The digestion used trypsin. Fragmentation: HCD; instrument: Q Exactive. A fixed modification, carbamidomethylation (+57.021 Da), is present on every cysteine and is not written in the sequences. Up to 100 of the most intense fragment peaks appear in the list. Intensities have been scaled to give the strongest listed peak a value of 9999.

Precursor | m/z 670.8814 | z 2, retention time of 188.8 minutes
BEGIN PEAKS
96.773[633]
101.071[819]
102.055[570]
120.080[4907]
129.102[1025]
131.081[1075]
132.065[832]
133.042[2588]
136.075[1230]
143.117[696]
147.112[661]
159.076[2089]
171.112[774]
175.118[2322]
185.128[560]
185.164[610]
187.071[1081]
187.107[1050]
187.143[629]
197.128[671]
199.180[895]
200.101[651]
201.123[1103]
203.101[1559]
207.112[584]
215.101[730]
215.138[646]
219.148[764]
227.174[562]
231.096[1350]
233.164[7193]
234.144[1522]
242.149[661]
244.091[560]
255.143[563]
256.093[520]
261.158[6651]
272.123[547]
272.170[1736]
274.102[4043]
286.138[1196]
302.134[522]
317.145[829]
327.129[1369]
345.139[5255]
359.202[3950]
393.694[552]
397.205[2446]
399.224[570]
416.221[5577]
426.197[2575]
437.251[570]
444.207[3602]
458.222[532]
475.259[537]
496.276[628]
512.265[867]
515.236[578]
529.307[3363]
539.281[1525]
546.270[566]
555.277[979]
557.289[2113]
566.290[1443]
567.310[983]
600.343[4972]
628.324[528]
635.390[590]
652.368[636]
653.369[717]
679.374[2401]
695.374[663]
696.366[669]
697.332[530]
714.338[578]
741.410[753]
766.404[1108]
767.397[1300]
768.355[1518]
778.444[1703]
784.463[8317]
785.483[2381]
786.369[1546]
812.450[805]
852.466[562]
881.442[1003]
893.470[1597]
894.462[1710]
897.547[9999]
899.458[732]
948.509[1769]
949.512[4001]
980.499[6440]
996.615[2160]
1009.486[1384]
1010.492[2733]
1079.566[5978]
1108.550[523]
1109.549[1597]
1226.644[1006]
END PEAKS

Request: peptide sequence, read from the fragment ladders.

The precursor ion (m/z 670.8814, charge 2+) has a neutral mass of 1339.748 Da.

y ladder from the C-terminus, baseline water + proton = 19.018:
y1 175.118: +156.100 = R
y2 272.170: +97.052 = P
y3 359.202: +87.032 = S
y4 416.221: +57.019 = G
y5 529.307: +113.086 = L/I
y6 600.343: +71.036 = A
y8 784.463: +184.120 = a mass that would fit A + L/I
y9 897.547: +113.084 = L/I
y10 996.615: +99.068 = V
MH+ - last y ion: 344.14 = an open gap

Stepping through the b ions from the N-terminus, beginning from a proton (1.007):
b2 159.076: +158.069 = a mass that would fit A + S, or G + T
b3 274.102: +115.026 = D
b4 345.139: +71.037 = A
b5 444.207: +99.068 = V
b6 557.289: +113.082 = L/I
b8 741.410: +184.121 = a mass that would fit A + L/I
b9 812.450: +71.040 = A

The steps fix [gap 158.069]DAVL[gap 184.121]ALGSPR, where a mass stands for residues that they leave open. I and L are not distinguished.

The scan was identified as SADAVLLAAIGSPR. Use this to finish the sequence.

The gap of 158.069 is SA, calculated 158.069.
The gap of 184.121 is LA, calculated 184.121.
Calculated mass 1339.746 Da; observed 1339.748 Da.

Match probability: 99%
Identified fragments:
| m/z | ion |
|---|---|
| 897.547 | y9 |
| 784.463 | y8 |
| 416.221 | y4 |
| 345.139 | b4 |
| 600.343 | y6 |
| 274.102 | b3 |
| 359.202 | y3 |
| 444.207 | b5 |
| 529.307 | y5 |
| 426.197 | b5-H2O |
| 175.118 | y1 |
| 996.615 | y10 |
| 557.289 | b6 |
| 159.076 | b2 |
| 272.170 | y2 |
| 539.281 | b6-H2O |
| 327.129 | b4-H2O |
| 286.138 | int DAV |
| 131.081 | a2 |
| 317.145 | a4 |
| 812.450 | b9 |
| 741.410 | b8 |
| 653.369 | y7-H2O |
| 242.149 | int AIG |
| 652.368 | b7-H2O |
| 399.224 | int DAVL |
| 255.143 | y2-NH3 |
| 256.093 | b3-H2O |